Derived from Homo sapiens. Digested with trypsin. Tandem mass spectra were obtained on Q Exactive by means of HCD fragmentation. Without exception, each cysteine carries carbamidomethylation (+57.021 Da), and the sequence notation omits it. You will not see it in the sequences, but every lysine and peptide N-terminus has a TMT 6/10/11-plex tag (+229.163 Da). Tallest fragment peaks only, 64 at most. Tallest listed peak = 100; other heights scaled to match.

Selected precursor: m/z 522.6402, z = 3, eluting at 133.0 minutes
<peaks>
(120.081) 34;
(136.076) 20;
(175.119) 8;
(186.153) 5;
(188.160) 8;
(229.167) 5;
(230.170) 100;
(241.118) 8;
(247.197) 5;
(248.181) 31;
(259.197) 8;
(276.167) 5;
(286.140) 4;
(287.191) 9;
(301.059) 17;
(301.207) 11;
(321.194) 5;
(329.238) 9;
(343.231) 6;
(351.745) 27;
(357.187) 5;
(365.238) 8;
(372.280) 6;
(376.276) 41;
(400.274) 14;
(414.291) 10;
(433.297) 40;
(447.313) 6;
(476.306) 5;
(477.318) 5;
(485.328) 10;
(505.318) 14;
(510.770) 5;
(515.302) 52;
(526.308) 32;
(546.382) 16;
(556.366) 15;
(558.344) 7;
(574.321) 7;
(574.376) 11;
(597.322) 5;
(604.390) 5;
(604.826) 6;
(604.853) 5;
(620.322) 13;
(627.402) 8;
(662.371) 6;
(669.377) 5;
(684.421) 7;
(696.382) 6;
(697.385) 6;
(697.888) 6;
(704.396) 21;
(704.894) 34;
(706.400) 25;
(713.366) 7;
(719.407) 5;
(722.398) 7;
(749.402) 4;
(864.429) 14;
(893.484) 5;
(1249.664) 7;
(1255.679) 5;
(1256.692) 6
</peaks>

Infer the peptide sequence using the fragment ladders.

The neutral mass calculated from the precursor m/z 522.6402 and charge 3+ is 1564.899 Da.

Beginning at water plus a proton (19.018), read the y ions from the C-terminus:
y1 376.276: +357.258 = K(+229.16)
y2 433.297: +57.021 = G
y3 546.382: +113.085 = L/I
Step from the final y ion to the whole peptide (MH+): 1019.52 = a stretch of undetermined residues

b series from the N-terminal end, starting value H+ (1.007):
b1 287.191: +286.184 = G with the terminal +229.16
b2 400.274: +113.083 = L/I
b3 515.302: +115.028 = D
b4 662.371: +147.069 = F
b5 749.402: +87.031 = S
b6 864.429: +115.027 = D

Given the precursor mass, the b ion at 864.429 and the y ion at 546.382 break bonds that are 156.10 apart: R

The match is GLDFSDRIGK (calculated mass 1564.898 Da). Caveat: nothing in these steps tells L from I.

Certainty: 0.99
Interpreted peaks:
376.276  y1
433.297  y2
546.382  y3
351.745  y4++
526.308  y7++
287.191  b1
400.274  b2
515.302  b3
662.371  b4
749.402  b5
864.429  b6
510.770  b7++
343.231  y4-NH3++
259.197  a1
372.280  a2
120.081  immonium F
230.170  intact tag